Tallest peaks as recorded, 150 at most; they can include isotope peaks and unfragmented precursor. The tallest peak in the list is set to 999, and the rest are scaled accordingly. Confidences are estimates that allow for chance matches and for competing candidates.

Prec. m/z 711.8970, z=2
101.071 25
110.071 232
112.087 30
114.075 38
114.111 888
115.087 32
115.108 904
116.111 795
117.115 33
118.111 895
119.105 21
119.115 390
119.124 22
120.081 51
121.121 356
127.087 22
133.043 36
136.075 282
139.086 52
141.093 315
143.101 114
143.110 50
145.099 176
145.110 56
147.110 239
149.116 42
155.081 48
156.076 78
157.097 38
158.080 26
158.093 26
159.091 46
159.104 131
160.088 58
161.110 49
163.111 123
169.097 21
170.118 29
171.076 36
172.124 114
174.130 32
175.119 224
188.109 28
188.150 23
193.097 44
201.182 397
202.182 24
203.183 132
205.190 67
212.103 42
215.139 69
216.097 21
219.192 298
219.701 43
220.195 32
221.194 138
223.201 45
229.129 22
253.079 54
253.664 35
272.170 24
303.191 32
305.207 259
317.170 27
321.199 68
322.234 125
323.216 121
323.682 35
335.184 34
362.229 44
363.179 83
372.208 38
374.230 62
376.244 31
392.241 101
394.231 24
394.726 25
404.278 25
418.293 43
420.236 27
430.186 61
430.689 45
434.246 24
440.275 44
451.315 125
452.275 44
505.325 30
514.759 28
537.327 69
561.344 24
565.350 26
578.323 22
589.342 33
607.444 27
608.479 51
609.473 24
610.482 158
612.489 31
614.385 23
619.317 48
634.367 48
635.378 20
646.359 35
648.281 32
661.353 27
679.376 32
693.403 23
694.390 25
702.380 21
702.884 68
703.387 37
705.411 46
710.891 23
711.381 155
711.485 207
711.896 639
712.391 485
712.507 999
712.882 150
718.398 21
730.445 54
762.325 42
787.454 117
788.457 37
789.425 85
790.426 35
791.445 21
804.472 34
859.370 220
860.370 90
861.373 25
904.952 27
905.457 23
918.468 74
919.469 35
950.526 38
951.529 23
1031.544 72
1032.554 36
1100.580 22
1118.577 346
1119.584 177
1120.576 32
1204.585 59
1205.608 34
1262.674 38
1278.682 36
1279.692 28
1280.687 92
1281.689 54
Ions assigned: 175.119 y1 | 619.317 y6 | 789.425 y8 | 918.468 y9 | 1031.544 y10 | 392.241 b1 | 505.325 b2 | 634.367 b3 | 705.411 b4 | 804.472 b5 | 158.093 y1-NH3 | 229.129 y2-NH3 | 702.884 prec-H2O^2+ | 711.896 prec^2+ | 101.071 imm Q | 112.087 imm R-NH3 | 114.111 tag reporter | 115.108 tag reporter | 116.111 tag reporter | 117.115 tag reporter | 118.111 tag reporter | 119.105 tag reporter | 119.115 tag reporter | 121.121 tag reporter | 703.387 prec-H2O^2+ 13C | 790.426 y8 13C | 919.469 y9 13C | 1032.554 y10 13C
Peptide call: [iTRAQ8plex]-SIEAVSQSAAR (0.75)
Neutral mass: 1421.779 Da

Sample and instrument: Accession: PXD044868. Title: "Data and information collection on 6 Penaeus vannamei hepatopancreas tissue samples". Source species: Penaeus vannamei. The sample: material: hepatopancreas; treatment: white spot syndrome virus infection; time: 12 h post infection. The digestion used trypsin. Instrument for these spectra: Q Exactive HF.